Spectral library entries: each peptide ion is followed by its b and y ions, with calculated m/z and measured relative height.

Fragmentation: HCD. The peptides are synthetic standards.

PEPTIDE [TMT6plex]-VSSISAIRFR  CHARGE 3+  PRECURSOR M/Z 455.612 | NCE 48
175.119|0.790 <y1>
239.648|0.030 <y3²⁺>
296.190|0.020 <y4²⁺>
322.187|0.340 <y2>
329.239|0.610 <b1>
331.708|0.030 <y5²⁺>
375.224|0.020 <y6²⁺>
416.271|0.970 <b2>
431.767|0.040 <y7²⁺>
478.288|0.040 <y3>
503.303|1.000 <b3>
518.799|0.130 <y9²⁺>
616.387|0.150 <b4>
662.410|0.040 <y5>
703.419|0.140 <b5>
749.442|0.090 <y6>
774.456|0.040 <b6>
862.526|0.020 <y7>
1036.590|0.030 <y9>

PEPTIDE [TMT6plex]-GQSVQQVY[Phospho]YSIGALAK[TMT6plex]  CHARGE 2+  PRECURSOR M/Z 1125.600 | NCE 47
287.192|0.530 <b1>
376.276|0.550 <y1>
415.250|0.800 <b2>
447.313|0.380 <y2>
502.282|1.000 <b3>
560.397|0.150 <y3>
601.351|0.550 <b4>
631.434|0.060 <y4>
688.456|0.180 <y5>
729.409|0.540 <b5>
801.540|0.040 <y6>
857.468|0.410 <b6>
888.572|0.040 <y7>
956.536|0.140 <b7>
1051.635|0.030 <y8>

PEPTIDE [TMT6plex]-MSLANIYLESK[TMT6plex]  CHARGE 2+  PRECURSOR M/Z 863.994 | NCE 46
361.211|0.650 <b1>
376.276|0.320 <y1>
448.243|1.000 <b2>
463.308|0.370 <y2>
561.327|0.590 <b3>
592.350|0.150 <y3>
632.364|0.570 <b4>
705.434|0.110 <y4>
746.407|0.850 <b5>
859.491|0.180 <b6>
868.498|0.080 <y5>
981.582|0.010 <y6>
1022.554|0.050 <b7>

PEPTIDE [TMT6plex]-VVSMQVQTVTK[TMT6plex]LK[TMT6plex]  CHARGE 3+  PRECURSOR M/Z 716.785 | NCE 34
329.239|1.000 <b1>
376.276|0.760 <y1>
423.812|0.120 <y3²⁺>
428.307|0.560 <b2>
474.336|0.360 <y4²⁺>
489.360|0.480 <y2>
515.339|0.360 <b3>
523.871|0.240 <y5²⁺>
574.394|0.320 <y6²⁺>
638.424|0.360 <y7²⁺>
646.380|0.400 <b4>
687.958|0.280 <y8²⁺>
751.987|0.160 <y9²⁺>
774.438|0.720 <b5>
817.507|0.160 <y10²⁺>
830.497|0.280 <b11²⁺>
846.618|0.160 <y3>
861.023|0.400 <y11²⁺>
873.507|0.320 <b6>
887.039|0.160 <b12²⁺>
910.558|0.480 <y12²⁺>
947.665|0.440 <y4>
1001.565|0.120 <b7>
1046.734|0.120 <y5>
1102.613|0.080 <b8>
1147.781|0.160 <y6>
1275.840|0.080 <y7>
1374.908|0.040 <y8>

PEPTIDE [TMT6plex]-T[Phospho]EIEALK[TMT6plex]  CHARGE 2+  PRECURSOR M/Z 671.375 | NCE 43
376.276|1.000 <y1>
411.184|0.110 <b1>
489.360|0.420 <y2>
540.227|0.060 <b2>
560.397|0.440 <y3>
653.311|0.020 <b3>
689.440|0.320 <y4>
782.353|0.040 <b4>
802.524|0.140 <y5>
853.391|0.020 <b5>
931.566|0.090 <y6>

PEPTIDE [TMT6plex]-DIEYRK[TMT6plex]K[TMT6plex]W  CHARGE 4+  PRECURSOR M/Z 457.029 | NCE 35
205.097|0.010 <y1>
345.197|0.210 <b1>
413.597|1.000 <y5³⁺>
453.748|0.020 <b5²⁺>
458.281|0.140 <b2>
460.310|0.120 <y3²⁺>
494.306|0.320 <y7³⁺>
562.355|0.040 <y2>
587.324|0.290 <b3>
750.387|0.010 <b4>

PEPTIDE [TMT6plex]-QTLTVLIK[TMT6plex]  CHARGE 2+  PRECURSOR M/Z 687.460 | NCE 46
358.229|1.000 <b1>
376.276|0.700 <y1>
459.276|0.740 <b2>
489.360|0.340 <y2>
572.361|0.510 <b3>
602.444|0.260 <y3>
673.408|0.750 <b4>
701.512|0.080 <y4>
772.477|0.250 <b5>
802.560|0.070 <y5>
885.561|0.110 <b6>
915.644|0.020 <y6>
998.645|0.010 <b7>
1016.692|0.020 <y7>

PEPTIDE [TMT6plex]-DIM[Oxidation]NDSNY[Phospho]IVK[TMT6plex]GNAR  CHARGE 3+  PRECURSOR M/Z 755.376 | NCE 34
175.119|0.200 <y1>
246.156|0.090 <y2>
345.197|0.310 <b1>
360.199|0.030 <y3>
387.743|0.080 <y5²⁺>
417.220|0.210 <y4>
437.277|0.080 <y6²⁺>
458.281|0.180 <b2>
493.819|0.090 <y7²⁺>
605.317|0.070 <b3>
615.334|0.060 <y8²⁺>
672.355|0.100 <y9²⁺>
715.871|1.000 <y10²⁺>
719.360|0.050 <b4>
773.385|0.070 <y11²⁺>
774.478|0.060 <y5>
830.406|0.070 <y12²⁺>
834.386|0.160 <b5>
873.547|0.070 <y6>
903.924|0.020 <y13²⁺>
924.454|0.020 <b11²⁺>
960.466|0.020 <y14²⁺>
1009.987|0.020 <b13²⁺>
1035.461|0.030 <b7>
1045.505|0.050 <b14²⁺>

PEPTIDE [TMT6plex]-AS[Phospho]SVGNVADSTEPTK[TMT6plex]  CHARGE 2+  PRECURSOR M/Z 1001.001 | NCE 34
301.207|0.220 <b1>
376.276|0.470 <y1>
468.206|0.040 <b2>
477.323|0.060 <y2>
555.238|0.020 <b3>
574.376|1.000 <y3>
654.306|0.050 <b4>
703.419|0.100 <y4>
711.328|0.020 <b5>
804.466|0.080 <y5>
825.371|0.050 <b6>
891.498|0.360 <y6>
924.439|0.060 <b7>
1006.525|0.100 <y7>
1077.562|0.130 <y8>
1110.503|0.050 <b9>
1176.631|0.060 <y9>
1290.674|0.030 <y10>
1347.695|0.120 <y11>
1427.625|0.020 <b12>
1446.764|0.030 <y12>
1533.796|0.040 <y13>

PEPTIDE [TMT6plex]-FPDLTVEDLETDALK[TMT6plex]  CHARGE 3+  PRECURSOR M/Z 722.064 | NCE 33
376.276|1.000 <y1>
377.239|0.120 <b1>
489.360|0.590 <y2>
560.397|0.460 <y3>
589.318|0.150 <b3>
675.424|0.360 <y4>
702.402|0.260 <b4>
776.472|0.500 <y5>
803.450|0.520 <b5>
902.518|0.290 <b6>
905.514|0.190 <y6>
1018.598|0.030 <y7>
1031.561|0.150 <b7>
1133.625|0.050 <y8>
1146.588|0.480 <b8>
1259.672|0.090 <b9>
1388.715|0.060 <b10>

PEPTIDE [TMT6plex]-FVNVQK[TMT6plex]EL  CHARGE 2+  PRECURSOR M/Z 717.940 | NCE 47
377.239|1.000 <b1>
476.307|0.400 <b2>
587.871|0.010 <b6²⁺>
590.350|0.740 <b3>
618.402|0.130 <y3>
689.418|0.170 <b4>
746.461|0.080 <y4>
817.477|0.090 <b5>
845.529|0.030 <y5>
959.572|0.030 <y6>
1058.641|0.010 <y7>

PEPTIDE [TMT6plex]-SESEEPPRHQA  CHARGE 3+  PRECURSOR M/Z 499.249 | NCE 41
317.202|0.190 <b1>
353.193|0.090 <y6²⁺>
355.172|0.120 <y3>
446.245|0.580 <b2>
511.274|0.070 <y4>
533.277|0.750 <b3>
571.288|0.120 <b8²⁺>
608.326|0.690 <y5>
662.319|1.000 <b4>
705.379|0.630 <y6>
791.362|0.500 <b5>

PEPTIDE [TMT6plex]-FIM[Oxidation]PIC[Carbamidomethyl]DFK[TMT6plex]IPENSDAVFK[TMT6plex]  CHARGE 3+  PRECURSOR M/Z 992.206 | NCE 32
376.276|0.400 <y1>
377.239|0.560 <b1>
490.323|0.630 <b2>
523.344|0.530 <y2>
618.327|0.180 <y9²⁺>
622.413|0.170 <y3>
637.358|0.410 <b3>
674.869|0.050 <y10²⁺>
693.450|0.660 <y4>
808.477|0.100 <y5>
813.943|0.600 <b9²⁺>
847.495|0.060 <b5>
853.498|0.070 <y11²⁺>
870.485|0.970 <b10²⁺>
895.509|0.130 <y6>
927.032|0.900 <y12²⁺>
983.533|0.100 <b12²⁺>
984.546|0.090 <y13²⁺>
1009.552|0.180 <y7>
1040.554|0.040 <b13²⁺>
1064.561|0.100 <y14²⁺>
1121.103|0.040 <y15²⁺>
1122.552|0.220 <b7>
1138.594|0.050 <y8>
1141.584|0.170 <b15²⁺>
1169.630|0.390 <y16²⁺>
1177.102|0.040 <b16²⁺>
1226.636|0.060 <b17²⁺>
1235.647|1.000 <y9>
1243.147|0.070 <y17²⁺>
1299.689|0.040 <y18²⁺>
1300.171|0.070 <b18²⁺>
1348.731|0.090 <y10>

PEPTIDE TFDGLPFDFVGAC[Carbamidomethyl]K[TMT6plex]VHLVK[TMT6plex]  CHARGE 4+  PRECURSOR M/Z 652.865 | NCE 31
249.123|0.070 <b2>
363.247|0.040 <y4²⁺>
364.150|0.050 <b3>
376.276|0.150 <y1>
421.172|0.050 <b4>
475.344|0.060 <y2>
534.256|0.030 <b5>
572.685|0.050 <y11³⁺>
588.428|0.060 <y3>
611.027|0.030 <y12³⁺>
660.050|0.060 <y13³⁺>
671.426|0.030 <y7²⁺>
692.401|1.000 <y14³⁺>
706.944|0.030 <y8²⁺>
725.487|0.060 <y4>
730.095|0.020 <y15³⁺>
735.455|0.250 <y9²⁺>
749.103|0.060 <y16³⁺>
784.989|0.090 <y10²⁺>
787.445|0.180 <y17³⁺>
824.556|0.020 <y5>
858.523|0.080 <y11²⁺>
916.037|0.070 <y12²⁺>
989.571|0.030 <y13²⁺>
1038.097|0.090 <y14²⁺>